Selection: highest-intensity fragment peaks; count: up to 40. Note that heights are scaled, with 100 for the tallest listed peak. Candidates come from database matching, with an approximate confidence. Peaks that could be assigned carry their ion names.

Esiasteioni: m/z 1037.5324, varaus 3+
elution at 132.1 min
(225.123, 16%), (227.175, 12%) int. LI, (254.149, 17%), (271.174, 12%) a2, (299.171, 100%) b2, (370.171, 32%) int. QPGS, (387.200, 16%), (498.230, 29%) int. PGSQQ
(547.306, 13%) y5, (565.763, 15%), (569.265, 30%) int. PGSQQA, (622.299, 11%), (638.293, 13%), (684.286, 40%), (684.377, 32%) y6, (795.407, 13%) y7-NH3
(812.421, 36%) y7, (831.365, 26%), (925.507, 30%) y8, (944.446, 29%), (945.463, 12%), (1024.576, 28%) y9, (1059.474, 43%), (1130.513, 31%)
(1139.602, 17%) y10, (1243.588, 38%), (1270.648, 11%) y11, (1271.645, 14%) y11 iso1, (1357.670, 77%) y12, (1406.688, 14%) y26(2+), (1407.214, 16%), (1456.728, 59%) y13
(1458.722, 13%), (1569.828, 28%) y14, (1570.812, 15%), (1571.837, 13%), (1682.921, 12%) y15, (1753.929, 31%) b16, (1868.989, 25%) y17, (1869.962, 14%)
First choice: (+57.02)-IQPGSQQADFLDALIVSMDVIQHETIGK (35%)
Measured neutral mass: 3109.575 Da

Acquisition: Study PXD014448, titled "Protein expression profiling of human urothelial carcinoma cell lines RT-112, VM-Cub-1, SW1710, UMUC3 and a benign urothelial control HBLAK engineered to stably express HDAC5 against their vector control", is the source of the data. The sample under study is from Homo sapiens. Recorded for this sample: strain: HBLAK; material: cultured cells; genotype: empty vector control; health: benign urothelial; medium: CnT-Prime epithelial culture medium. Peptides were generated by digestion with trypsin. How were the spectra acquired? On Q Exactive, using HCD.